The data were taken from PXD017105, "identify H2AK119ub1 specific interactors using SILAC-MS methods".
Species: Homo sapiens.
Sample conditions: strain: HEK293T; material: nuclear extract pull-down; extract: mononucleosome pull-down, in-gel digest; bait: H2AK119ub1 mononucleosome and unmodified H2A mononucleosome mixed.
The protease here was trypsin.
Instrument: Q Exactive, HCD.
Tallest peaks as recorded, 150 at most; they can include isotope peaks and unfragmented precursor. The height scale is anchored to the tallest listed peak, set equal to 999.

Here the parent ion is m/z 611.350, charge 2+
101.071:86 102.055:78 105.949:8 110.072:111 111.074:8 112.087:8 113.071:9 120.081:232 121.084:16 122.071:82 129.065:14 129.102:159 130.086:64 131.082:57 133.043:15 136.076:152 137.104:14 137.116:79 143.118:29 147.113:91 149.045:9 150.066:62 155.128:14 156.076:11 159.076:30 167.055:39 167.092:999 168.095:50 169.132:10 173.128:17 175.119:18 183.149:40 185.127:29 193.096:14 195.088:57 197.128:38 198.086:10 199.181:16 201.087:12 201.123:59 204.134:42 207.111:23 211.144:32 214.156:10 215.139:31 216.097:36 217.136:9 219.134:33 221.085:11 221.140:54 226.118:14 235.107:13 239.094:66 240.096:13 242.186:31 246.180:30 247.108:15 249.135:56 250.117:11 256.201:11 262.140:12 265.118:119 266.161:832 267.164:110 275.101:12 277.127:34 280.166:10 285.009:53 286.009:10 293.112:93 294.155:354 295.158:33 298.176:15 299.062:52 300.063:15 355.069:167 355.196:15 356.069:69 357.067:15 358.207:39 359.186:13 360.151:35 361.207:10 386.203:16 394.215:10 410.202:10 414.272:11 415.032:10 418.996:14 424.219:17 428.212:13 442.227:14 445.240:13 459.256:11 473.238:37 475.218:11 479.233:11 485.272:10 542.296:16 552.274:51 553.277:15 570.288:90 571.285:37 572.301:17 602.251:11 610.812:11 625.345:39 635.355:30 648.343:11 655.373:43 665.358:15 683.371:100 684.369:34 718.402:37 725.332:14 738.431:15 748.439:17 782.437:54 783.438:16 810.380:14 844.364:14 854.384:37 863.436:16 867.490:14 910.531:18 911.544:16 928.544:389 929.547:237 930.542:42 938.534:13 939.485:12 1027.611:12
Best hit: H[Carbamidomethyl]VPLSGSQIVK (toss-up, 55%); else [Carbamidomethyl]-HVPLSGSQIVK (long shot, 35%)
The fragments leave the site open.
Source protein: DNA-directed RNA polymerase I subunit RPA34 (POLR1G, O15446); Residues: 60-70; Species: Homo sapiens; Observed mass: 1220.685 Da
Fragment matches, assuming the first:
167.092: a_1
266.161: a_2
928.544: y_9
294.155: b_2
929.547: y_9+i
129.102: y_1-18
110.072: immonium H
267.164: a_2+i
147.113: y_1
570.288: int PLSGSQ
101.071: immonium Q
130.086: y_1-17
201.123: int LS
168.095: a_1+i
930.542: y_9+2i
183.149: int PL-28
197.128: int VP
718.402: y_7
216.097: int SQ
360.151: int SGSQ
295.158: b_2+i
211.144: int PL
246.180: y_2
910.531: y_9-18
173.128: int LS-28
863.436: b_8
386.203: int GSQI
355.196: int PLSG
298.176: int PLS
442.227: int PLSGS
359.186: b_7-18^2
1027.611: y_10
648.343: b_6
198.086: int SQ-18
280.166: int PLS-18
169.132: int VP-28
111.074: immonium H+i